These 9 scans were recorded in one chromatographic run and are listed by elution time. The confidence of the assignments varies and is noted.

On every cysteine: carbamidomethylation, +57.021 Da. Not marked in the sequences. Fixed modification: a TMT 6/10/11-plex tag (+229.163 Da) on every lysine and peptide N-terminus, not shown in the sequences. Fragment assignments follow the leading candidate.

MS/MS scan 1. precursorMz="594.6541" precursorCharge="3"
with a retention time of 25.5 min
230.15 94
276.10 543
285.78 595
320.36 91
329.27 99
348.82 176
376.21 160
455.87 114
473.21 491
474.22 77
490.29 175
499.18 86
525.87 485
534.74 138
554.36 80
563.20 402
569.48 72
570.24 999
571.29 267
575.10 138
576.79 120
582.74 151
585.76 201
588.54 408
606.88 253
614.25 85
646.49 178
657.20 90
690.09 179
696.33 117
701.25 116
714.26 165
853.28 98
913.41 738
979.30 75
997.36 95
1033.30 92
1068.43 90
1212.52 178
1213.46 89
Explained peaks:
- y1 +K, 376.21
- y2 +P, 473.21
- y3 +P, 570.24
- y3^2, 285.78
- y4 +S, 657.20
- y4^2, 329.27
- y5 +G, 714.26
- y10^2, 582.74
- b4, 690.09
- b5 +Y, 853.28
- b6^2 +G, 455.87
- b7 +S, 997.36
- b7^2, 499.18
- b8 +A, 1068.43
- b8^2, 534.74
- b9^2 +G, 563.20
- b10 +S, 1212.52
- b10^2, 606.88
- y5-H2O, 696.33
- b7-H2O, 979.30
- b7-H2O^2, 490.29
- b8-H2O^2, 525.87
- b9-H2O^2, 554.36
- prec-H2O^3, 588.54
- y2+i, 474.22
- y3+i, 571.29
- b10+i, 1213.46
Call: PEYAYGSAGSPPK (high, 99%)

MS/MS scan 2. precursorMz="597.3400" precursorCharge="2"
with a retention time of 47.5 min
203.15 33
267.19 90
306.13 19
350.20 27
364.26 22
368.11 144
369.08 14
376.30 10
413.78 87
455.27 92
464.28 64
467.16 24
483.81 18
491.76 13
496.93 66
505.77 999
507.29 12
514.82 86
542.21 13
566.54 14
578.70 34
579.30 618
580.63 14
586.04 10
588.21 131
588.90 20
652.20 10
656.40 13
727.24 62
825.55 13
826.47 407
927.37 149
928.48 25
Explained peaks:
- y2 +TF, 267.19
- y3 +T, 368.11
- y4 +V, 467.16
- b5, 727.24
- b6 +V, 826.47
- b7 +T, 927.37
- y3-H2O, 350.20
- prec-H2O^2, 588.21
- y3+i, 369.08
- b7+i, 928.48
Call: ALQNAVTTF (high, 99%)

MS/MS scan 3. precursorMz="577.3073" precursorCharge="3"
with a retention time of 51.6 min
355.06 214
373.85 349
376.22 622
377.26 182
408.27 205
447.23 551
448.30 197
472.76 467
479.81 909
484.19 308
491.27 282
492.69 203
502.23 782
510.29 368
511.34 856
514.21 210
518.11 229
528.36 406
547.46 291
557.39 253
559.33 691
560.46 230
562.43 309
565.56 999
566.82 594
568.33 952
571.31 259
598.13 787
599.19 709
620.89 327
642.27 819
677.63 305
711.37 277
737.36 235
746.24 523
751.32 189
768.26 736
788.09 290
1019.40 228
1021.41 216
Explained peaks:
- y4, 484.19
- y5 +N, 598.13
- y6 +I, 711.37
- y7 +G, 768.26
- y9^2 +SE, 492.69
- b3 +QIG, 528.36
- b5 +AF, 746.24
- b8 +SEG, 1019.40
- b8^2, 510.29
- b9^2 +I, 566.82
- b12^2 +NNL, 737.36
- b13^2 +T, 788.09
- y7-NH3, 751.32
- b7-H2O^2, 472.76
Call: QIGAFSEGINNLTH (high, 99%)

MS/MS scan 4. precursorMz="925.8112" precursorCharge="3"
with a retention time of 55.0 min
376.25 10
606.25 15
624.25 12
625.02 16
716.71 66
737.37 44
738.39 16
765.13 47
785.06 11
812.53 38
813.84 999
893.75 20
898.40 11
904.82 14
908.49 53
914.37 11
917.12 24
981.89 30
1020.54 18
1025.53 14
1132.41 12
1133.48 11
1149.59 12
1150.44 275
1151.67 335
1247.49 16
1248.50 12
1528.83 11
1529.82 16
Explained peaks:
- y10^2, 716.71
- y11^2 +P, 765.13
- y12^2 +P, 813.84
- b3 +NVY, 606.25
- b4 +M, 737.37
- b8, 1150.44
- b15^2, 981.89
- b4+i, 738.39
Call: NVYMPTSQPPPPPYYPPEDK (fairly high, 90%)

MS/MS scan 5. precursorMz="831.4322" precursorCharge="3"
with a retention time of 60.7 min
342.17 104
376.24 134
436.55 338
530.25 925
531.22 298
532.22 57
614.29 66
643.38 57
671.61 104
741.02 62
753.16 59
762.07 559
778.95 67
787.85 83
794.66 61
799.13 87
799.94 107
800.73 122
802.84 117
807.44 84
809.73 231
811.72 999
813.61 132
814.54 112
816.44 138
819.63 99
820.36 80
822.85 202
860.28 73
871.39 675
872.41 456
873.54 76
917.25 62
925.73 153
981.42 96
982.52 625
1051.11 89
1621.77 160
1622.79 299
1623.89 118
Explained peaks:
- y1 +K, 376.24
- y3 +PG, 530.25
- y4 +L, 643.38
- y6 +PM, 871.39
- y6^2, 436.55
- b4, 614.29
- b12^2, 762.07
- b13 +V, 1621.77
- b13^2, 811.72
- b14^2 +P, 860.28
- b15^2 +M, 925.73
- b11-H2O^2 or b5, 671.61
- b13-H2O^2 or b13-NH3^2, 802.84
- y3+i, 531.22
- y6+i, 872.41
Call: SSPLGQNDN(deam)SEYVPMLPGK (very low, 35%); alternatively SSPLGQN(deam)DNSEYVPMLPGK (very low, 30%); alternatively SSPLGQ(deam)NDNSEYVPMLPGK (very low, 20%)
Too few site-determining ions to place the modification firmly.

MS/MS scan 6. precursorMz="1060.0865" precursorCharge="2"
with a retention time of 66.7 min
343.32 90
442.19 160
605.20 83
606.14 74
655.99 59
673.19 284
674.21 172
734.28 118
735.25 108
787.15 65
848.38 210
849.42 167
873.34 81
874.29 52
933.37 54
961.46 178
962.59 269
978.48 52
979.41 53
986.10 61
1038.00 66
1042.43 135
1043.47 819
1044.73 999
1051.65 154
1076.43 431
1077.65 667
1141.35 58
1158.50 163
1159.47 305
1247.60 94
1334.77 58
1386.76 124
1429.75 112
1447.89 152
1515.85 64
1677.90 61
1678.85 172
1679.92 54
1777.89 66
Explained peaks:
- y7, 673.19
- y9 +SI, 873.34
- y11 +GL, 1043.47
- y12 +N(deam), 1158.50
- y16, 1677.90
- b1 +L, 343.32
- b2 +V, 442.19
- b3 +Y, 605.20
- b4 +E, 734.28
- b5 +N, 848.38
- b6 +I, 961.46
- b7 +N(deam), 1076.43
- y12-NH3, 1141.35
- b11-NH3, 1429.75
- a6, 933.37
- a12, 1515.85
- y9+i, 874.29
Call: LVYENIN(deam)GLSIPSASGVR (high, 98%)

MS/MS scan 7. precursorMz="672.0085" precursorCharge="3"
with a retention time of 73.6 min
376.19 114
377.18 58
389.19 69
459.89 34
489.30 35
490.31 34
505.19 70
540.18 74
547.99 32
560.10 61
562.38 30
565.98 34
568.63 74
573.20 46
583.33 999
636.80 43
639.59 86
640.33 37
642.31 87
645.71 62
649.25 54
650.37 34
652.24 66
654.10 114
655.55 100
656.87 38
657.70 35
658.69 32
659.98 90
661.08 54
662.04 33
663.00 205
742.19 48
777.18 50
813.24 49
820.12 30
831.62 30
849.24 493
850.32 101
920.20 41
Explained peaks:
- y3 +ITR, 389.19
- y5 +E(na)D, 655.55
- y10^2, 583.33
- b2 +FY, 540.18
- b5 +PPD, 849.24
- b5+i, 850.32
Call: FYPPDPAQLTEDITR and a sodium ion in place of a proton (+21.982 Da), position not fixed by the fragments (low, 40%)

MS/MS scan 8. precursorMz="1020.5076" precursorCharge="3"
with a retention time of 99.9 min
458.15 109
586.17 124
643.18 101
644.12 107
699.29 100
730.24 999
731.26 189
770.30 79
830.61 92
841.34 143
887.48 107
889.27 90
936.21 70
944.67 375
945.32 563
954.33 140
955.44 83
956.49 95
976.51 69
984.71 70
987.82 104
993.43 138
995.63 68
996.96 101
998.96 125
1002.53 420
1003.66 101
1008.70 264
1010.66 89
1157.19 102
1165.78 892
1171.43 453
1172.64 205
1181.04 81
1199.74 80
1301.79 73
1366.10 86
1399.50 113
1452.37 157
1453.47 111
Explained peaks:
- y6, 643.18
- y7 +S, 730.24
- y10 +YYD, 1171.43
- y12 +LD, 1399.50
- y21^2, 1181.04
- y23^2 +QI, 1301.79
- y24^2 +E, 1366.10
- b2 +VE, 458.15
- b3 +Q, 586.17
- b4 +I, 699.29
- b5 +A, 770.30
- b6 +A, 841.34
- b14^2, 887.48
- b15^2 +D, 945.32
- b18^2 +YYD, 1165.78
- y16^2 or b7, 954.33
- y7+i, 731.26
Call: VEQIAAIAQELNELDYYDSPSVNAR, carrying a sodium ion in place of a proton (+21.982 Da) at an undetermined site (fairly high, 90%)

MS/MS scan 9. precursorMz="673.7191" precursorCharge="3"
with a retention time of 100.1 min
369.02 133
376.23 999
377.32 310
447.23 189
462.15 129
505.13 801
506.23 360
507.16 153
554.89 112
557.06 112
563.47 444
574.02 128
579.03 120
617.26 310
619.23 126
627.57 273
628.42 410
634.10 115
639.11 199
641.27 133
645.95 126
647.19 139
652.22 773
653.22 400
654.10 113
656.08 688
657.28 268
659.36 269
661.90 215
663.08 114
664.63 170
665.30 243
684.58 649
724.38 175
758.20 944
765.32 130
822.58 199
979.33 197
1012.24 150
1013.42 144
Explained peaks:
- y1 +K, 376.23
- y2 +E, 505.13
- y3 +F, 652.22
- y4 +L, 765.32
- b4, 656.08
- b7 +NEL, 1012.24
- b8^2 +L, 563.47
- b9^2 +E, 627.57
- b10^2 +L, 684.58
- b11^2 +F, 758.20
- b12^2 +E, 822.58
- y1+i, 377.32
- y2+i, 506.23
- y3+i, 653.22
Call: PLSENELLELFEK (high, 99%)

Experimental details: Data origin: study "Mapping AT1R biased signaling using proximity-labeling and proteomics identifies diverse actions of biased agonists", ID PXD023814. This one is from Homo sapiens. Sample details: material: cells (streptavidin-enriched proximity-labeled proteins); genotype: doxycycline-inducible AT1R-APEX overexpression; extract: biotin-streptavidin enrichment; method: TMT multiplexed labeling, Orbitrap. enzyme=trypsin. How were the ions fragmented? By CID. Fragment masses are of low resolution, good to about 0.5 m/z.